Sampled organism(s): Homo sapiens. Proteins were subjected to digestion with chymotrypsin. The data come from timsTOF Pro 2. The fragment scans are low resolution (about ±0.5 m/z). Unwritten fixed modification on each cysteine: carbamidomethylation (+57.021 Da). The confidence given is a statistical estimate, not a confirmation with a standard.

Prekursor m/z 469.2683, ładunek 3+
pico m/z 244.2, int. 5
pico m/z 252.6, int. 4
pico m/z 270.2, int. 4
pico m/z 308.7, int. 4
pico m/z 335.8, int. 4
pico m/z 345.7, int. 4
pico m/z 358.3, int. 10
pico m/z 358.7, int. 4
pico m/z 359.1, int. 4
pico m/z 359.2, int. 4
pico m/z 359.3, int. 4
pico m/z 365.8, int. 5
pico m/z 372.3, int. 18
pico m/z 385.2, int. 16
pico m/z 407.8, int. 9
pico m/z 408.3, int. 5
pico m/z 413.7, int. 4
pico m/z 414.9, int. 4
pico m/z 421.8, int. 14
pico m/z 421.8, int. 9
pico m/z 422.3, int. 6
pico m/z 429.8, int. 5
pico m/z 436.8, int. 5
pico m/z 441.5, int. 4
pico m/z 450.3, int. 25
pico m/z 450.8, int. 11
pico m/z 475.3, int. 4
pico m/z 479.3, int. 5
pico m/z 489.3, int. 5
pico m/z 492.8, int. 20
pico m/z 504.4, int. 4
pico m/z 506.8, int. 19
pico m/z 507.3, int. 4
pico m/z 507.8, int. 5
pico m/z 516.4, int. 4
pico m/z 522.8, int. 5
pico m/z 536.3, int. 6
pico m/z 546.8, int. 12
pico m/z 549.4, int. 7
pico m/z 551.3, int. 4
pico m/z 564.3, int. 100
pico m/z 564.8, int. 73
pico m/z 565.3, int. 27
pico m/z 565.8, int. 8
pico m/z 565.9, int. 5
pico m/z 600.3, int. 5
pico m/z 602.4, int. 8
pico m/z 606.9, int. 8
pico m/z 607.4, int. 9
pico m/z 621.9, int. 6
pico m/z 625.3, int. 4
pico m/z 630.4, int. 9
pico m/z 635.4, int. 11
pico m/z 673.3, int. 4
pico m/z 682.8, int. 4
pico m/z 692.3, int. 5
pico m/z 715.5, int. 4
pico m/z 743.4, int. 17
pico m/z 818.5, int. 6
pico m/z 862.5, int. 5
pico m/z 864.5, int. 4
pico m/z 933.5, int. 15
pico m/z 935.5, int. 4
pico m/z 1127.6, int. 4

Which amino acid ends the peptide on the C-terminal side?
Phenylalanine (F).

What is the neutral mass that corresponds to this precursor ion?
1404.783 Da, obtained as 3 × (m/z − 1.00728).

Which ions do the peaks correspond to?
{"y5": 564.3, "b9++ or y12+++": 450.3, "y9++ or b10++": 506.8, "b7++": 372.3, "b7": 743.4, "b8++": 421.8, "b6": 630.4, "a6": 602.4, "y4-H2O": 489.3, "b5-H2O": 475.3, "b11": 1127.6, "y4": 507.3}

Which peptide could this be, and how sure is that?
GHAKVHLVGIDIF
Reliability: 99%
Lower-ranked matches: none found

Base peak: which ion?
The peak at m/z 564.3 comes from y5, that is, the last 5 residues (GIDIF), charge 1+.